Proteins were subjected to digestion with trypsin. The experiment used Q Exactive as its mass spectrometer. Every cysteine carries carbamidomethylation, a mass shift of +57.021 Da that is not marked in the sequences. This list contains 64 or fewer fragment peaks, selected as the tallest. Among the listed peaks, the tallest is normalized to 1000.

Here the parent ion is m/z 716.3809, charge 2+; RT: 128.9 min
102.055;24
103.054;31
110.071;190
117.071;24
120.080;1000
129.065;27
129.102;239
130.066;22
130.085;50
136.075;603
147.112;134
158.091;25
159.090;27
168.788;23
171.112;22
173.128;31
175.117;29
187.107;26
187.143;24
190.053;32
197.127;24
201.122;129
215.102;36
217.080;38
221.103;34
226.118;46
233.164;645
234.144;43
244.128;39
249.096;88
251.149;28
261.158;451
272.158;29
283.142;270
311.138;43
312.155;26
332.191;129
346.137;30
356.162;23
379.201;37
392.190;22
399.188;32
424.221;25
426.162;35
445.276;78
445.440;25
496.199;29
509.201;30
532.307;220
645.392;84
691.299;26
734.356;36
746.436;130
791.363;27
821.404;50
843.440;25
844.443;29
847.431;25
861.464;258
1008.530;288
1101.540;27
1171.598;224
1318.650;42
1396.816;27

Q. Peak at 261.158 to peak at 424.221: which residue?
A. Gap: 163.063 | Match: tyrosine (Y) | Residue mass: 163.063

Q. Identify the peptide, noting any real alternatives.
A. LFYFDTLSLANK, confident, 99%

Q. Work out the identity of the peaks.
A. Imm-F (120.080), y1-H2O+ (129.102), y1-NH3+ (130.085), Imm-Y (136.075), y1+ (147.112), int LS-CO (173.128), int LS (201.122), int DT (217.080), a2+ (233.164), y2-NH3+ (244.128), b2+ (261.158), int SLA (272.158), int FY-CO (283.142), int FY (311.138), y3+ (332.191), b3+ (424.221), int YFD (426.162), y4+ (445.276), y5+ (532.307), y6+ (645.392), y7+ (746.436), y8-NH3+ (844.443), y8+ (861.464), y9+ (1008.530), b10+ (1171.598), y11+ (1318.650)

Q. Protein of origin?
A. MCUR1 (MEDL_67598, A0A8S3VM80), residues 176 to 187.